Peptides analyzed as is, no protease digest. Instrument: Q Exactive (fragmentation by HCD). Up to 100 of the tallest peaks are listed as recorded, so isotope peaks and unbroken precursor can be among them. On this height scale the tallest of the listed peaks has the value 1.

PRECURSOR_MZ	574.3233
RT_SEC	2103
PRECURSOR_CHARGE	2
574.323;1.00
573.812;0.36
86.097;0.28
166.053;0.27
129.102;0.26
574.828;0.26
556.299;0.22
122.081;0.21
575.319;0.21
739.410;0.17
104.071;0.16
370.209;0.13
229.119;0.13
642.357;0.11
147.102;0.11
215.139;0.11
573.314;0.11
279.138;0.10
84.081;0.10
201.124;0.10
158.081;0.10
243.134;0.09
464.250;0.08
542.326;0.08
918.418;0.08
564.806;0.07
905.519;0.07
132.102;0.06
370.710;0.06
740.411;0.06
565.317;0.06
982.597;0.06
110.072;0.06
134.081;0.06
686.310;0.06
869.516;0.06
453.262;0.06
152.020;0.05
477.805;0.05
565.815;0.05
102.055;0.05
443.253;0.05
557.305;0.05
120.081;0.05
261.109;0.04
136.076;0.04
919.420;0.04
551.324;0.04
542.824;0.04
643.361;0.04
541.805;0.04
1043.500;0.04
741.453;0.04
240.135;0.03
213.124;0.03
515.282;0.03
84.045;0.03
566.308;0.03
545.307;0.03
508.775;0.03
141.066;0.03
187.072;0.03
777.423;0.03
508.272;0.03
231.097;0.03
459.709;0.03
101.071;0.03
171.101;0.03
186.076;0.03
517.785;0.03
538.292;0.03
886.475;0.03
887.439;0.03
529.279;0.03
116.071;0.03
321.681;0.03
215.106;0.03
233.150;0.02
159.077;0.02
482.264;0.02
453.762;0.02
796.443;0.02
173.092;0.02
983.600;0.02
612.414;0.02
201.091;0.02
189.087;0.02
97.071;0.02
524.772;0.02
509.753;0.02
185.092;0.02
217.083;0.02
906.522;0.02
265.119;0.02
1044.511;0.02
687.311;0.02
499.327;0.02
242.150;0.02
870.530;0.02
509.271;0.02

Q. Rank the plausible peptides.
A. LEKKLEQIM[Oxidation] (confident)

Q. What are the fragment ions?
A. 166.053: y1, 279.138: y2, 777.423: y6, 905.519: y7, 453.262: y7++, 517.785: y8++, 243.134: b2, 499.327: b4, 612.414: b5, 741.453: b6, 869.516: b7, 982.597: b8, 508.775: y8-H2O++, 215.139: a2, 542.326: precursor-CH4SO++, 565.317: precursor-H2O++, 574.323: precursor++, 84.045: Imm-E-H2O, 84.081: Imm-K-NH3, 86.097: Imm-L/I, 101.071: Imm-Q, 102.055: Imm-E, 453.762: y7++ iso1, 542.824: precursor-CH4SO++ iso1, 565.815: precursor-H2O++ iso1, 574.828: precursor++ iso1, 906.522: y7 iso1, 983.600: b8 iso1